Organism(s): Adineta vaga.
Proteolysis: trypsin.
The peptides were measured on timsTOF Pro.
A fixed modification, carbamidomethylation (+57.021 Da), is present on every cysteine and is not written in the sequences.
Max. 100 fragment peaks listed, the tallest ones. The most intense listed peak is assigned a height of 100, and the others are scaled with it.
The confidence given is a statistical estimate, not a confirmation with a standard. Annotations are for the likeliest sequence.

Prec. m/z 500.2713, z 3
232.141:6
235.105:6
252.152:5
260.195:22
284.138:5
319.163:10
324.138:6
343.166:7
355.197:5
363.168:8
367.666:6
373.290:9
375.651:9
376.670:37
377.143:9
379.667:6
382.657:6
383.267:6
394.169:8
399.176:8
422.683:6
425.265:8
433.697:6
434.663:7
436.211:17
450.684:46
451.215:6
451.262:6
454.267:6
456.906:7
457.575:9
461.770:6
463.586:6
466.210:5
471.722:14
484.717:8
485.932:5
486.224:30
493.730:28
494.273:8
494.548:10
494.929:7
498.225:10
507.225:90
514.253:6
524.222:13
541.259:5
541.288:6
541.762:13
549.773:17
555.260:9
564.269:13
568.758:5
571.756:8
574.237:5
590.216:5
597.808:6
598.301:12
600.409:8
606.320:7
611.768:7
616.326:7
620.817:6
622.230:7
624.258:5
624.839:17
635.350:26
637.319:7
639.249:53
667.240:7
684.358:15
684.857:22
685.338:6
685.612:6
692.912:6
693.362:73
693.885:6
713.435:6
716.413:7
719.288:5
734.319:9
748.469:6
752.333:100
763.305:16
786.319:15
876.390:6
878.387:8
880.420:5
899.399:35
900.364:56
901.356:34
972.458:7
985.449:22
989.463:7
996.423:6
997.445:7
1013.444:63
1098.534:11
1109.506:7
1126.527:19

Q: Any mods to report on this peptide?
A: No, there is none to report.

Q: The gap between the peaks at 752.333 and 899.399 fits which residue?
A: The gap amounts to 147.066; the matching residue is phenylalanine (F) at residue mass 147.068.

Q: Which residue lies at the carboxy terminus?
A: The residue is lysine (K).

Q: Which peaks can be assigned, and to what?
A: y2+ (260.195) | b6-H2O++ (367.666) | b6++ (376.670) | internal-DFN (377.143) | p-H2O+++ (494.273) | b8-H2O++ (498.225) | b8++ (507.225) | internal-HRDD (524.222) | b9-NH3++ (555.260) | y5+ (600.409) | y10-NH3++ (616.326) | y10++ (624.839) | y11-H2O++ (684.358) | y11-H2O++ M+1 (684.857) | y11++ (693.362) | b6-H2O+ (734.319) | b6+ (752.333) | b7+ (899.399) | a8+ (985.449) | b8-NH3+ (996.423) | b8+ (1013.444) | a9+ (1098.534) | b9-NH3+ (1109.506) | b9+ (1126.527)

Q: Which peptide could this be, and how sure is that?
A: IHRDDDFNILLK
Estimated confidence: near certain

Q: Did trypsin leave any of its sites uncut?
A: Missed cleavages: 1; C-terminal to R3.

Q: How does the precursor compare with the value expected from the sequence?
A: Compared with the calculated m/z (500.2719), the error amounts to -1.3 ppm.

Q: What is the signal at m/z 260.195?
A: m/z 260.195 is due to y2+, that is, the last 2 residues (LK), charge 1+.